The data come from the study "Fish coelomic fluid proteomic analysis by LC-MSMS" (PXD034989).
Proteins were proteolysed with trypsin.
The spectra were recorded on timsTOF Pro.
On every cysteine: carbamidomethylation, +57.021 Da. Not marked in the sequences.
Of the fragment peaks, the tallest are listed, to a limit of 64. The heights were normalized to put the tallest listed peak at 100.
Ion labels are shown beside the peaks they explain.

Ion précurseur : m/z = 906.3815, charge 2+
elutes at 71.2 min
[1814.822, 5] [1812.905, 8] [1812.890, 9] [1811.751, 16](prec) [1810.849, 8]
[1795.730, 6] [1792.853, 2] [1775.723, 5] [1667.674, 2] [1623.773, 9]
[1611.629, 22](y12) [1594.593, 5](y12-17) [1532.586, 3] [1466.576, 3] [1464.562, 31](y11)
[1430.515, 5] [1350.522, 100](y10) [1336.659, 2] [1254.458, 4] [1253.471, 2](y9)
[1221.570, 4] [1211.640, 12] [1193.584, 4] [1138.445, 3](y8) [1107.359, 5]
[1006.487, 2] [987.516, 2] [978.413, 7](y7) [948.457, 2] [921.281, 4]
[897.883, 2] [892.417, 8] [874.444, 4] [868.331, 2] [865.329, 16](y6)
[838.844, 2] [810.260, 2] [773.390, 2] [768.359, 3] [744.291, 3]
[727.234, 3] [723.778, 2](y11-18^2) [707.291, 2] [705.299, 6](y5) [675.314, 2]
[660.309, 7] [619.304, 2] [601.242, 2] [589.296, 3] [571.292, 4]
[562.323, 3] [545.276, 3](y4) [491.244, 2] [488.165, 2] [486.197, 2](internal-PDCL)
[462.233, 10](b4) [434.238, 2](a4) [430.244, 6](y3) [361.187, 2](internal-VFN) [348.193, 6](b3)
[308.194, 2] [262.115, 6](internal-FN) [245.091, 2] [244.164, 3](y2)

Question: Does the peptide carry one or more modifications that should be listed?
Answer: No, nothing to report.

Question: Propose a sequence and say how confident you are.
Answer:
1. TVFNPDCLCCDWPK	very high, 99%

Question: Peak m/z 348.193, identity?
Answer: The peak at m/z 348.193 is assigned to b3, which represents the first 3 residues (TVF), charge 1+.